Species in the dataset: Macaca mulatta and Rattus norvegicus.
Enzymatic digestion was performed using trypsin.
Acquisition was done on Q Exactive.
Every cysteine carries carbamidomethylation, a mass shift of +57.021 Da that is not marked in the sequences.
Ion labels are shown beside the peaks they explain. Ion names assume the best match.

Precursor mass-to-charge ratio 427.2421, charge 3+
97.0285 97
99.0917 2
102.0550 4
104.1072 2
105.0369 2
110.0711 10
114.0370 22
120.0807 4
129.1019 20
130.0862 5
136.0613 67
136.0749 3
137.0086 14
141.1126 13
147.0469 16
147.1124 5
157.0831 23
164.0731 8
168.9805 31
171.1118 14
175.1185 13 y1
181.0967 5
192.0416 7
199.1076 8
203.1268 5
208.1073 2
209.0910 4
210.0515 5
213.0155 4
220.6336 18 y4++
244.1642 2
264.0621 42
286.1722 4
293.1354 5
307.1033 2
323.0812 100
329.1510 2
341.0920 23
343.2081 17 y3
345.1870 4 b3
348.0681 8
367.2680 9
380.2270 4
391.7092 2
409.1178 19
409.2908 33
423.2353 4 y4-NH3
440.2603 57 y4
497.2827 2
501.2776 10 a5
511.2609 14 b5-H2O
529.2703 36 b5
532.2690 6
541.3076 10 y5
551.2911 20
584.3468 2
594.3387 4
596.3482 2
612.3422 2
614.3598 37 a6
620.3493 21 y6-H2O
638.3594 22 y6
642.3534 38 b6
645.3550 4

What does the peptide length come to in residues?
A total of 12 residues.

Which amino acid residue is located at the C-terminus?
Residue: arginine (R).

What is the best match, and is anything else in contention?
SRTPSLPTPPAR
Estimated probability: 0.99

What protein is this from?
Microtubule-associated protein tau (MAPT, P57786, Macaca mulatta), residues 228 to 239.

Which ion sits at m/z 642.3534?
It is b6 at m/z 642.3534: the first 6 residues (SRTPSL), charge 1+.

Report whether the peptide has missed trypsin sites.
1, C-terminal to R2.

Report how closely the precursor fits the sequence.
The m/z calculates to 427.2421, so the error is 0.0 ppm.